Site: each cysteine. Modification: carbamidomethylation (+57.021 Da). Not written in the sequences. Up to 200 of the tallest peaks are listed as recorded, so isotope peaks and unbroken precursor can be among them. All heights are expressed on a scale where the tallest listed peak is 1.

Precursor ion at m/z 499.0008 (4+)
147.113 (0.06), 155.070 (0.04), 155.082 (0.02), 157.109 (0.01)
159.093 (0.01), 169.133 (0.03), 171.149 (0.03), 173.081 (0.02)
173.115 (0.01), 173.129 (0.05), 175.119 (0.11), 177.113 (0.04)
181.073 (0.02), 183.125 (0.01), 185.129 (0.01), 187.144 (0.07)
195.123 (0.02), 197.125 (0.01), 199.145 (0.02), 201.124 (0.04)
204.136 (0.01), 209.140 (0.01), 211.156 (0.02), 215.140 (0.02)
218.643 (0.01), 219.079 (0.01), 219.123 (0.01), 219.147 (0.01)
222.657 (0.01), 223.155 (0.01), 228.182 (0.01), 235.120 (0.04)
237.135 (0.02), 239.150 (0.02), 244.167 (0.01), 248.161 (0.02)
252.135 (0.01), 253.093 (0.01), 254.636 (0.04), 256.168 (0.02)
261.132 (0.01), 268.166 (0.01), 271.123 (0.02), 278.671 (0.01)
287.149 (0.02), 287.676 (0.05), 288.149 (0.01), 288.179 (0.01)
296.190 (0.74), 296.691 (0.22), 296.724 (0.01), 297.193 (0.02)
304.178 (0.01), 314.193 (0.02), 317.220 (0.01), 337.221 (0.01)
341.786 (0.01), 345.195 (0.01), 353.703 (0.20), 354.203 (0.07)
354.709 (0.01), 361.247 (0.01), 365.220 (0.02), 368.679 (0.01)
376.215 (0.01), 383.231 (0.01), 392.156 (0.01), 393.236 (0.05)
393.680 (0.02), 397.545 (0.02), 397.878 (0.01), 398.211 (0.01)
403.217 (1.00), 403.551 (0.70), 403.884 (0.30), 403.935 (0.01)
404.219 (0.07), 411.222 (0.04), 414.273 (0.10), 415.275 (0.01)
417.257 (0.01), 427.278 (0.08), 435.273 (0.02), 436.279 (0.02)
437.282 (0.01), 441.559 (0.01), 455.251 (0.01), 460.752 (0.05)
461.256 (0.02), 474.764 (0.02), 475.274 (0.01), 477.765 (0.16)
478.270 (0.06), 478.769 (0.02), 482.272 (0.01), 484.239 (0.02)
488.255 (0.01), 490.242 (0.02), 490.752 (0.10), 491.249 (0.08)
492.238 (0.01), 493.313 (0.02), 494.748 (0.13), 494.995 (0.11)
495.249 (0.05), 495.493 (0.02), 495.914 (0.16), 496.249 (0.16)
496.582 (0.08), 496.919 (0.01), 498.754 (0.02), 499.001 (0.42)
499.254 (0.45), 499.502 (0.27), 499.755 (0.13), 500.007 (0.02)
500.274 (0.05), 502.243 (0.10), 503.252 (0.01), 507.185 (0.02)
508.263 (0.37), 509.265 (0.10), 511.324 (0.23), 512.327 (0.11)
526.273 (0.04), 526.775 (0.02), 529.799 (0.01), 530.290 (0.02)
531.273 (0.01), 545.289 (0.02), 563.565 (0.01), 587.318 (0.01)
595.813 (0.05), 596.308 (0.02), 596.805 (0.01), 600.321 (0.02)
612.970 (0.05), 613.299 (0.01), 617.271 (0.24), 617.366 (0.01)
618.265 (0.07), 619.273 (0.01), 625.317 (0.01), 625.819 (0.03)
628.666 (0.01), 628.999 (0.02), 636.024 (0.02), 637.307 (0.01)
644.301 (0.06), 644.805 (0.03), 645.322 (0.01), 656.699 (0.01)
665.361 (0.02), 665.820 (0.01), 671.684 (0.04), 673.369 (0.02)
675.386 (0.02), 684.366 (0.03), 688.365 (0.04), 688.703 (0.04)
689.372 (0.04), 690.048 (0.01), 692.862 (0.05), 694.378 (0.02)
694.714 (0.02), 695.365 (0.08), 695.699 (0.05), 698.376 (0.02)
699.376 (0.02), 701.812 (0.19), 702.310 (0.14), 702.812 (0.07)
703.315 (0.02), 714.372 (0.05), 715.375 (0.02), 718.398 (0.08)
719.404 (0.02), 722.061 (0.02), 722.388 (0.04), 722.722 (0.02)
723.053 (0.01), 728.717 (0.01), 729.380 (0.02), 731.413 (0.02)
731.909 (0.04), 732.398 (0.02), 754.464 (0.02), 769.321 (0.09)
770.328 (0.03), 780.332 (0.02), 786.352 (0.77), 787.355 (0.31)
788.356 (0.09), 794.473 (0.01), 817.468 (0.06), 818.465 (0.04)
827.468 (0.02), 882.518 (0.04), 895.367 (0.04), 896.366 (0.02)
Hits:
#1 RVHDYDMRVDDFLRR (confidence 99%)
Chemical formula: C85H133N29O25S | Calculated mass: 1991.9748 Da | Precursor error: -0.4 ppm | Intensity explained: 68% | Residues whose order the peaks leave open: V2-H3, M7-R8, V9-D10, L13-R14
What each peak is: y1-18 (157.109), y1 (175.119), int. VH-28 (209.140), y3^2 (222.657), a2 (228.182), int. VH (237.135), b2-17 (239.150), int. HD (253.093), b4^2 (254.636), y4-17^2 (287.676), int. MR (288.149), y4-17^2 iso1 (288.179), y4^2 (296.190), y4^2 iso1 (296.691), y4^2 iso2 (297.193), y2-17 (314.193), y5^2 (353.703), y5^2 iso1 (354.203), b3 (393.236), b6^2 (393.680), y9^3 (403.217), y9^3 iso1 (403.551), y9^3 iso2 (403.884), y9^3 iso3 (404.219), y3-17 (427.278), y10^3 (441.559), y7^2 (460.752), y7^2 iso1 (461.256), precursor-17^4 (494.748), precursor-17^4 iso1 (494.995), precursor-17^4 iso2 (495.249), y11^3 (495.914), y11^3 iso1 (496.249), y11^3 iso2 (496.582), y11^3 iso3 (496.919), precursor^4 (499.001), precursor^4 iso1 (499.254), precursor^4 iso2 (499.502), precursor^4 iso3 (499.755), int. DMRV (502.243), b4 (508.263), b4 iso1 (509.265), y8-18^2 (529.799), y8-17^2 (530.290), y9-17^2 (595.813), y14^3 (612.970), y14^3 iso1 (613.299), b10^2 (644.301), b10^2 iso1 (644.805), b11^2 (701.812), b11^2 iso1 (702.310), b11^2 iso2 (702.812), b11^2 iso3 (703.315), b6-17 (769.321), b6-17 iso1 (770.328), b6 (786.352), b6 iso1 (787.355), b6 iso2 (788.356)

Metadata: Species of origin: Homo sapiens. Experimental condition: strain: U2OS; treatment: hydroxyurea; time: 2 h; extract: His10-SUMO-2 conjugate purification (denaturing). Digestion of the proteins employed trypsin. Fragmentation method: HCD.